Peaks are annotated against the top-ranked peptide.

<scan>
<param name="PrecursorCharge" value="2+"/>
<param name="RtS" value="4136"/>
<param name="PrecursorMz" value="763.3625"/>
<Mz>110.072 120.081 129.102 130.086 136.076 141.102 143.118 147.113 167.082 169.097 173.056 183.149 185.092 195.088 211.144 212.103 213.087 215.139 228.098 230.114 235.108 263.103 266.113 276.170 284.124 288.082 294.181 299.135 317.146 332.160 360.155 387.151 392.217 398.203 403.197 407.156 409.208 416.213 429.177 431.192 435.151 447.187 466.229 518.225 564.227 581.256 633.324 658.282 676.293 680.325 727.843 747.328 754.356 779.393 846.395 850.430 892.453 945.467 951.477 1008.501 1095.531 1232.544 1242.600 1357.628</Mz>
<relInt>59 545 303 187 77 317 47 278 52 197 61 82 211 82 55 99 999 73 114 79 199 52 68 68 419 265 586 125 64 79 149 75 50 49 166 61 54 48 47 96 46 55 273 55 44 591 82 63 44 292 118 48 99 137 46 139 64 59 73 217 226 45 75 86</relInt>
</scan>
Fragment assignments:
y1 +K	147.113
y2 +F	294.181
y3 +D	409.208
y4 +G	466.229
y5 +N[+0.9840]	581.256
y6 +V	680.325
y7 +V	779.393
y8 +A	850.430
y9 +T	951.477
y10 +G	1008.501
y11 +S	1095.531
y12 +F	1242.600
y13 +D	1357.628
y14++ +P	727.843
b2 +AP	169.097
b3 +D	284.124
b4 +F	431.192
b5 +S	518.225
b7 +GT	676.293
b8 +A	747.328
b9 +V	846.395
b10 +V	945.467
b13 +N[+0.9840]GD	1232.544
y1-H2O	129.102
y1-NH3	130.086
y2-H2O	276.170
y5-NH3	564.227
b3-H2O	266.113
b7-H2O	658.282
a2	141.102
a4	403.197
prec-H2O++	754.356
N[+0.9840]G internal	173.056
PD-CO internal	185.092
GTA-H2O internal	212.103
PD internal	213.087
GTA internal	230.114
FS internal	235.108
DF internal	263.103
N[+0.9840]GD internal	288.082
SGTA internal	317.146
PDF internal	360.155
VN[+0.9840]GD internal	387.151
DFSG internal	407.156
N[+0.9840]GDF internal	435.151
PDFS internal	447.187
imm. F	120.081
Best hit: APDFSGTAVVN[+0.9840]GDFK (99%)
Mods: deamidation on N11 | Chemical formula: C68H100N16O24 | Calculated mass: 1524.7096 Da | Explained intensity: 88% | Cleavages seen: 14 of 14 | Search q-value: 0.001 | Order taken from the database: none

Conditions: organism=Brugia malayi. Experimental condition: material: microfilariae; time: microfilariae; treatment: PNGase F deglycosylation in 18O water; extract: total tryptic peptides (no enrichment). Digestion of the proteins employed trypsin. For these measurements the instrument was Q Exactive and fragmentation was done by HCD.